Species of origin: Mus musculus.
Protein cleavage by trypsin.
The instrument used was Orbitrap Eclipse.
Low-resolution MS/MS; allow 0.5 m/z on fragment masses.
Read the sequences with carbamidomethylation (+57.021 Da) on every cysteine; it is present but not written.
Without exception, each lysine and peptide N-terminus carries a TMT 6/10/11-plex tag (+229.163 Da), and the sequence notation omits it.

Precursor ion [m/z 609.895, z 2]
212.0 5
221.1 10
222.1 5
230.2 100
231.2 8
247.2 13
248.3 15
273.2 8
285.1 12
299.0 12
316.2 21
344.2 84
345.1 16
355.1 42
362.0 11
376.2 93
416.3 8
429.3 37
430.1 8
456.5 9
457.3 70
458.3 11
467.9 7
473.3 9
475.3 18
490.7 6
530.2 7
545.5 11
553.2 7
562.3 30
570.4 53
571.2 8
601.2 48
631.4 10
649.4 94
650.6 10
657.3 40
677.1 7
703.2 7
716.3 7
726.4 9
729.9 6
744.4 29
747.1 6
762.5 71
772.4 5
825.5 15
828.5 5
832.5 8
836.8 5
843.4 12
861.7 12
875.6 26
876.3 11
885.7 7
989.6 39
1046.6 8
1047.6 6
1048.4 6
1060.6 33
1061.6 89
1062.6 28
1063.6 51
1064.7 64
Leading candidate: NIISSVK
Est. probability: 50%
Alternatives: NLISSVK (50%)
These differ only by I and L, which have the same mass.
Annotation (first sequence):
mz,ion
649.4,y4
376.2,y1
344.2,b1
762.5,y5
457.3,b2
570.4,b3
601.2,prec-H2O^2
657.3,b4
429.3,a2
562.3,y3
744.4,b5
875.6,y6
316.2,a1
475.3,y2
825.5,b6-H2O
843.4,b6
650.6,y4 M+1
631.4,y4-H2O
726.4,b5-H2O